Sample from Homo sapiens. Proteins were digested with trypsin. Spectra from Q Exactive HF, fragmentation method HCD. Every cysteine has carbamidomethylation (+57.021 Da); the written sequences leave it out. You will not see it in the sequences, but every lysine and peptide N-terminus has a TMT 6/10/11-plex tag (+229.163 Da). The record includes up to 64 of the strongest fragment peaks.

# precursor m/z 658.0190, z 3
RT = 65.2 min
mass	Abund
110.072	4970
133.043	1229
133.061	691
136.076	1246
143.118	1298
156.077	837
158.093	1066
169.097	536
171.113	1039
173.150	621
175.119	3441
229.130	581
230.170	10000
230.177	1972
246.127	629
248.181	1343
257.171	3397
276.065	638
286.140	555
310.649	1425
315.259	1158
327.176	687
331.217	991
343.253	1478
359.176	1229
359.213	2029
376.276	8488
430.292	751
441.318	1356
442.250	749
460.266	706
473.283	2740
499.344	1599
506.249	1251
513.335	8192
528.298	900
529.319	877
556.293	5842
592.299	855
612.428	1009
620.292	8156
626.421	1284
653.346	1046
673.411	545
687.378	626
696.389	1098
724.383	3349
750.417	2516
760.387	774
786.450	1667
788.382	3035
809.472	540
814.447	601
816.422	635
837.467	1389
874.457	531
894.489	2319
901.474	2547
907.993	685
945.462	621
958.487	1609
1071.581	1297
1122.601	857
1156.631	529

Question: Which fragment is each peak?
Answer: 110.072 (imm(H)); 133.043 (imm(C(cam))); 143.118 (LG-CO internal); 169.097 (PA internal); 171.113 (LG internal); 230.170 (tag ion); 257.171 (y(2)^2+); 276.065 (DC internal); 286.140 (GID internal); 331.217 (a(1)); 359.213 (b(1)); 376.276 (y(1)); 442.250 (b(2)-CH4SO); 506.249 (b(2)); 513.335 (y(2)); 556.293 (b(3)-CH4SO); 592.299 (a(3)); 620.292 (b(3)); 626.421 (y(3)); 653.346 (b(4)-CH4SO); 724.383 (b(5)-CH4SO); 760.387 (a(5)); 786.450 (y(4)); 788.382 (b(5)); 837.467 (b(6)-CH4SO); 894.489 (b(7)-CH4SO); 901.474 (b(6)); 958.487 (b(7)); 1071.581 (b(8)); 1122.601 (b(9)-CH4SO)

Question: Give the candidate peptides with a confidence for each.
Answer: EM[Oxidation]NPALGIDCLHK, 99%
Another precursor seems to contribute: LVGLTGTREEVDQVAR/3 at m/z 658.04, with 175.119 (y(1)); 473.283 (y(4)); 499.344 (b(3)); 612.428 (b(4)); 687.378 (y(6)); 816.422 (y(7)); 945.462 (y(8))